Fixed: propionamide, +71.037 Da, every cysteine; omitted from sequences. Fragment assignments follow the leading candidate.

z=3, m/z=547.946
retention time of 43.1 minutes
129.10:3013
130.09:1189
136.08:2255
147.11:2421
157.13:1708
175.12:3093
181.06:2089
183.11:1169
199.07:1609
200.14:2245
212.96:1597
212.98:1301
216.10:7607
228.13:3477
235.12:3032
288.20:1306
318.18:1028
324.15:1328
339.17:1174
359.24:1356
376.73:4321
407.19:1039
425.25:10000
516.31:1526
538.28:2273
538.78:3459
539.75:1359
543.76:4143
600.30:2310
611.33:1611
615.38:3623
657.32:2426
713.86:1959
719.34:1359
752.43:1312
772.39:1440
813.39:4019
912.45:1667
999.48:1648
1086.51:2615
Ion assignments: 175.12 y1, 288.20 y2, 359.24 y3, 611.33 y5, 813.39 y7, 407.19 y7++, 912.45 y8, 999.48 y9, 1086.51 y10, 543.76 y10++, 600.30 y11++, 657.32 y12++, 713.86 y13++, 216.10 b2, 199.07 b2-NH3
Plausible peptides: {"SQLNLSSVSDHDALR": 0.99}
Mods: none; Molecular formula: C67H112N22O26; Calculated monoisotopic mass: 1640.8118 Da; Backbone bonds with an ion: 11 of 14; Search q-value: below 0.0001; Protein: Nucleic acid dioxygenase ALKBH1 (ALKBH1, F6RQT4); Location: 65-79; Species: Bos taurus; Observed mass: 1640.816 Da

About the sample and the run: Sampled organism(s): Bos taurus. The protein sample was treated with trypsin for digestion. For these measurements the instrument was Q Exactive HF.